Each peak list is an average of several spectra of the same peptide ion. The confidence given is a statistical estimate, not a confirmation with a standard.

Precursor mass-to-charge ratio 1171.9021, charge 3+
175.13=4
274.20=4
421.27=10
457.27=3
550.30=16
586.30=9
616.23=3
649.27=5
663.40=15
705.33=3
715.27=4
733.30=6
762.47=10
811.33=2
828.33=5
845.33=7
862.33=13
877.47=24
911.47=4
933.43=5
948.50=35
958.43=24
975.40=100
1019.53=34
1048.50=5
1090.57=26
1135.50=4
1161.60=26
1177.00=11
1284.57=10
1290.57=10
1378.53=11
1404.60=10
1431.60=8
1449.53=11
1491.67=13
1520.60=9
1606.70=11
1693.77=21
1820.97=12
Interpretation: FPDM[+15.9949]AANVIPVLM[+15.9949]EFLSDSNEAAAADVLEFVR
How sure: 0.99
Calculated monoisotopic mass: 3512.6844 Da
Explained intensity: 86%
Bond coverage: 22 of 31
Protein match: Coatomer subunit beta (Copb1, P23514)
Organism: Rattus norvegicus
Peak identities:
175.13=4 y1+
274.20=4 y2+
421.27=10 y3+
457.27=3 ?
550.30=16 y4+
586.30=9 b11++
616.23=3 ?
649.27=5 b6+
663.40=15 y5+
705.33=3 ?
715.27=4 ?
733.30=6 ?
762.47=10 y6+
811.33=2 ?
828.33=5 ?
845.33=7 b8-NH3+
862.33=13 b8+
877.47=24 y7+
911.47=4 ?
933.43=5 ?
948.50=35 y8+
958.43=24 b9-NH3+
975.40=100 b9+
1019.53=34 y9+
1048.50=5 ?
1090.57=26 y10+
1135.50=4 ?
1161.60=26 y11+
1177.00=11 b21++
1284.57=10 b12+
1290.57=10 y12+
1378.53=11 ?
1404.60=10 y13+
1431.60=8 b13+
1449.53=11 ?
1491.67=13 y14+
1520.60=9 ?
1606.70=11 y15+
1693.77=21 y16+
1820.97=12 b16+

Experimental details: This one is from Rattus norvegicus. The spectra were recorded with CID fragmentation. MS2 resolution: low (0.5 m/z tolerance).